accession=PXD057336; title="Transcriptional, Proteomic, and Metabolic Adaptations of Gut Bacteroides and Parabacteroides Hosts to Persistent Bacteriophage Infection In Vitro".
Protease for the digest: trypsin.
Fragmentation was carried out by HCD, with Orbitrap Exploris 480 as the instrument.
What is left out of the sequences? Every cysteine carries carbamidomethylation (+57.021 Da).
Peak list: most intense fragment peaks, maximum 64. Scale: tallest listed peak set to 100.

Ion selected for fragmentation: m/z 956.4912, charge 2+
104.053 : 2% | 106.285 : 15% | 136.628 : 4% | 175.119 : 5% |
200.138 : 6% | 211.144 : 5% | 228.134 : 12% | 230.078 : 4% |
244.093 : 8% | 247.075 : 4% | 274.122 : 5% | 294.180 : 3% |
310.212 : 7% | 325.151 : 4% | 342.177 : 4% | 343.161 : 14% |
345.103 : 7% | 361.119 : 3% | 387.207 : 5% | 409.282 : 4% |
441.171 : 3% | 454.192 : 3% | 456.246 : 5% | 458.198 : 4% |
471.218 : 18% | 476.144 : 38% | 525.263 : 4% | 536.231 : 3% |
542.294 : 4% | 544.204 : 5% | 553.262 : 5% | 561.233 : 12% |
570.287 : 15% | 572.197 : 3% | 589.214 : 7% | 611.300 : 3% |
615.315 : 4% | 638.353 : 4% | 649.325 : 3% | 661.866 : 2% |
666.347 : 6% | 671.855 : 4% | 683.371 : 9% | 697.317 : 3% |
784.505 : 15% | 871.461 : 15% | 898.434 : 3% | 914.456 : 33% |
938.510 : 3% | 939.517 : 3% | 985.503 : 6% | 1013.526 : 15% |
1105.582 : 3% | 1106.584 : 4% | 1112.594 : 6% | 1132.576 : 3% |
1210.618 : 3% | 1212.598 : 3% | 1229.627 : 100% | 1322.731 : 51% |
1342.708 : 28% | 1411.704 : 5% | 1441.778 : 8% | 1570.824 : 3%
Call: NLNEVLPFNPTAENIAR
Probability correct: 0.90
Other candidates: -
PTMs: none
Calculated monoisotopic mass: 1910.9850 Da
Cleavages seen: 9 of 16
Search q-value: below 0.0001
Assignments:
175.119  y1
200.138  a2
211.144  LP internal
228.134  b2
244.093  NE internal
310.212  VLP internal
325.151  b3-NH3
342.177  b3
343.161  NEV internal
454.192  b4-NH3
456.246  LNEV internal
471.218  b4
542.294  a5
553.262  b5-NH3
570.287  b5
615.315  y11 2+
666.347  b6-NH3
671.855  y12 2+
683.371  b6
871.461  y8
985.503  y9
1132.576  y10
1212.598  y11-NH3
1229.627  y11
1342.708  y12
1441.778  y13
1570.824  y14
Probably mixed in: MDNDIPLVVPEVNAADAK (2+, m/z 955.98): b2 247.075, b3 361.119, b4 476.144, b8 898.434, y9 914.456, y10 1013.526, y11 1112.594, y13 1322.731